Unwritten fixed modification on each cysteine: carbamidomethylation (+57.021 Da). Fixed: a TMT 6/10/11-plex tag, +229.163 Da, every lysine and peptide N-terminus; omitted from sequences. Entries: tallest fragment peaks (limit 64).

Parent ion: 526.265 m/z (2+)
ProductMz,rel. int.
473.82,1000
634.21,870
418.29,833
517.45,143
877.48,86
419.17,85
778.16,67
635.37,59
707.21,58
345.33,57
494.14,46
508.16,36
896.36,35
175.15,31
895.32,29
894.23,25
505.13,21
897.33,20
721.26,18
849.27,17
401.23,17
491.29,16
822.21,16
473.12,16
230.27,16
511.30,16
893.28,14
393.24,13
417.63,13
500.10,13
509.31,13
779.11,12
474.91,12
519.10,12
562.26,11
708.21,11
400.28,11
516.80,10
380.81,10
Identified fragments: y1 (175.15), y4 (418.29), y7 (707.21), b1 (345.33), b4 (634.21), b6 (778.16), b7 (877.48), p-H2O++ (517.45), y4 isotope (419.17), b4 isotope (635.37), y7 isotope (708.21), b6 isotope (779.11)
Putative peptide: DSSDSGVR
ID confidence: 99%
Chemical formula: C38[13C]4H71N12[15N]O18 | Explained intensity: 61% | Cleavages seen: 4 of 7 | Neutral mass: 1050.515 Da | Residues the ladder does not order: S2-D4, S5-G6

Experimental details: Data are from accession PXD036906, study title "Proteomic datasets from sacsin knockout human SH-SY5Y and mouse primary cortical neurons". Organism of origin: Mus musculus. The proteins had been digested by trypsin. Peptides were fragmented with CID. Fragment tolerance: 0.5 m/z.